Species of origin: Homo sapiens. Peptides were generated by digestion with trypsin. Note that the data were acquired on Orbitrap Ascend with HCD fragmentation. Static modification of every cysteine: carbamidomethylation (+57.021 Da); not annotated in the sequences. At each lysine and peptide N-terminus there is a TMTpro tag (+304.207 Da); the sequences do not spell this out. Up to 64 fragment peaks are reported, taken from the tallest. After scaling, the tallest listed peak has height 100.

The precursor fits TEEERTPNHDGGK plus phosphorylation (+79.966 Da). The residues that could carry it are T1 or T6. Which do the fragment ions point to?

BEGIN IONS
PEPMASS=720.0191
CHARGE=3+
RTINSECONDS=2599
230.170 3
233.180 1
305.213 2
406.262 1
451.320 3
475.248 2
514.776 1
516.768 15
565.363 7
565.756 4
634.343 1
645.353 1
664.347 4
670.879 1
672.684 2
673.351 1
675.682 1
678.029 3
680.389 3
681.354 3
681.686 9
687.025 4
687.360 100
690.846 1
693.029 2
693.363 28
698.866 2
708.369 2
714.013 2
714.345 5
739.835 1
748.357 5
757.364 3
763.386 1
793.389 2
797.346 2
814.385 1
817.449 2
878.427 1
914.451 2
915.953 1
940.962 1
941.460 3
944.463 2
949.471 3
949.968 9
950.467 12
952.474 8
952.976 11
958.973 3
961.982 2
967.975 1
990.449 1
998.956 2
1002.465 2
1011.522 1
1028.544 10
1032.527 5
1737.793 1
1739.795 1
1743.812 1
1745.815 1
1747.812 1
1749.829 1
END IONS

The site that agrees with b5++ at 475.248, b3 at 664.347 and b4 at 793.389 is T6 and not T1. T6 bears the modification, and the peptide is TEEERT(+79.97)PNHDGGK.

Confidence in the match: 99%
Annotation:
305.213,tag ion
406.262,b1
451.320,y1
475.248,b5++
514.776,y7++
516.768,b6-H3PO4++
565.363,y3
565.756,b6++
634.343,y9-H3PO4++
664.347,b3
680.389,y4
687.360,precursor-H3PO4+++
690.846,b9-H3PO4++
698.866,y10-H3PO4++
714.013,precursor-H2O+++
714.345,precursor-NH3+++
739.835,b9++
748.357,b10-H3PO4++
763.386,y11-H3PO4++
793.389,b4
797.346,b10++
817.449,y5
1011.522,y7-NH3
1028.544,y7
1032.527,b6-H3PO4